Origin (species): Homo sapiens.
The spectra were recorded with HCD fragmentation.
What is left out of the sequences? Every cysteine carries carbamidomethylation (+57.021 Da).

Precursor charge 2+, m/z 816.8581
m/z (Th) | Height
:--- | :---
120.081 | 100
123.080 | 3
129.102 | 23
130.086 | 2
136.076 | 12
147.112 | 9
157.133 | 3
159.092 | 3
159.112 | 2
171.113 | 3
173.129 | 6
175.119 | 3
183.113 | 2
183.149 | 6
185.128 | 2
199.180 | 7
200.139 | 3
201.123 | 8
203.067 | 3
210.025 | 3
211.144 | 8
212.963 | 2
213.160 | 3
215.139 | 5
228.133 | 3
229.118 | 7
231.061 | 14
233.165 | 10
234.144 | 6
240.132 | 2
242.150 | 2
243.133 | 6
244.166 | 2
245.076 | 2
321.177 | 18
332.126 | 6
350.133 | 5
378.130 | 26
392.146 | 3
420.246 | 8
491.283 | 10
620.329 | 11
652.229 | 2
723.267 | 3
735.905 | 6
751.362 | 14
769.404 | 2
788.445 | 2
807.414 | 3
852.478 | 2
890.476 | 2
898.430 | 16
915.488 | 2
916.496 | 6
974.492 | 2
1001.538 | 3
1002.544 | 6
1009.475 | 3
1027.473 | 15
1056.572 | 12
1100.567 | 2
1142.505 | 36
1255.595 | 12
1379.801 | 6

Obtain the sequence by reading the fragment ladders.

Precursor record: m/z 816.8581 | charge 2+ | neutral mass 1631.702 Da.

The y series goes from the C-terminus, and its starting value is water plus a proton (19.018):
y1 147.112: +128.094 = K
y2 234.144: +87.032 = S
y3 321.177: +87.033 = S
y4 420.246: +99.069 = V
y5 491.283: +71.037 = A
y6 620.329: +129.046 = E
y7 751.362: +131.033 = M
y8 898.430: +147.068 = F
y9 1027.473: +129.043 = E
y10 1142.505: +115.032 = D
y11 1255.595: +113.090 = L/I
Step from the final y ion to the whole peptide (MH+): 377.11 = an unread stretch

b series, read from the N-terminus, starting from a proton (1.007):
b2 231.061: +230.054 = maybe D + D
b3 378.130: +147.069 = F

That gives [230.054]FLDEFMEAVSSK; these steps do not settle the rest. Mass does not tell L from I, so L stands for either.

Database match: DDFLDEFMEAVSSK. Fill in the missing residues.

The gap of 230.054 is DD, calculated 230.054.
Whole peptide: calculated 1631.703 Da, measured 1631.702.

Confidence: 99%
What each peak is: 120.081 [F immonium], 129.102 [y1-H2O], 130.086 [y1-NH3], 147.112 [y1], 171.113 [int(AV)], 201.123 [int(LD-CO)], 203.067 [a2], 229.118 [int(LD)], 231.061 [b2], 234.144 [y2], 245.076 [int(DE)], 321.177 [y3], 332.126 [int(MEA)], 350.133 [a3], 378.130 [b3], 392.146 [int(DEF)], 420.246 [y4], 491.283 [y5], 620.329 [y6], 751.362 [y7], 898.430 [y8], 1009.475 [y9-H2O], 1027.473 [y9], 1142.505 [y10], 1255.595 [y11]